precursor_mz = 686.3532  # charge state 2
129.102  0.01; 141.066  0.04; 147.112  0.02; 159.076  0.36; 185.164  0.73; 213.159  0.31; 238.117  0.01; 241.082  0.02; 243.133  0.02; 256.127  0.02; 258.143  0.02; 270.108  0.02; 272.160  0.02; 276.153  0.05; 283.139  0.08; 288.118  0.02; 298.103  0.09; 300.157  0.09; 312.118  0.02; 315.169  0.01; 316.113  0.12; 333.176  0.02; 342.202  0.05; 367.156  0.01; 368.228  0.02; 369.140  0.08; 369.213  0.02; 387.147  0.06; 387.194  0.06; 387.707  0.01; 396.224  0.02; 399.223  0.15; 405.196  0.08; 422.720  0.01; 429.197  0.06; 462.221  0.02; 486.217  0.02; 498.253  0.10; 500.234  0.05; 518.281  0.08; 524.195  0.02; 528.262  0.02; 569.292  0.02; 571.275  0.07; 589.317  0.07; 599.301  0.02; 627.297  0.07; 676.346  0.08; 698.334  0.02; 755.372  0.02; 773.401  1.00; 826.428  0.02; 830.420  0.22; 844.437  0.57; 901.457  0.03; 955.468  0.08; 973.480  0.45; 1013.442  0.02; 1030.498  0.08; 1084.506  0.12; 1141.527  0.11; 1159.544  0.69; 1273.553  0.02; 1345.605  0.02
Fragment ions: {"y1": 147.11, "y2": 276.15, "y3": 405.20, "y4": 518.28, "y5": 589.32, "y6": 676.35, "y7": 773.40, "y8": 844.44, "y8(2+)": 422.72, "y9": 973.48, "y10": 1159.54, "b2": 213.16, "b3": 399.22, "b4": 528.26, "b5": 599.30, "y1-H2O": 129.10, "y2-H2O": 258.14, "y8-H2O": 826.43, "y9-H2O": 955.47, "y10-H2O": 1141.53, "y10-H2O(2+)": 571.28, "a2": 185.16, "int SA-H2O": 141.07, "int SA": 159.08, "int APS-H2O": 238.12, "int LE": 243.13, "int APS": 256.13, "int SAL": 272.16, "int E[+57.0215]E-CO": 288.12, "int E[+57.0215]E-H2O": 298.10, "int IE[+57.0215]": 300.16, "int E[+57.0215]E": 316.11, "int E[+57.0215]EA-H2O": 369.14, "int PSAL": 369.21, "int E[+57.0215]EA": 387.15, "int IE[+57.0215]E": 429.20, "int PSALE": 498.25, "int IE[+57.0215]EA": 500.23, "int PSALEE": 627.30}
Interpretation: VIE[+57.0215]EAPSALEEK, 75%
Measured neutral mass: 1370.692 Da

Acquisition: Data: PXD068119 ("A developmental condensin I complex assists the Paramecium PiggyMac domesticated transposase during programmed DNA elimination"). The origin of the sample is Paramecium tetraurelia. Protease for the digest: trypsin. These spectra were measured on timsTOF Pro 2.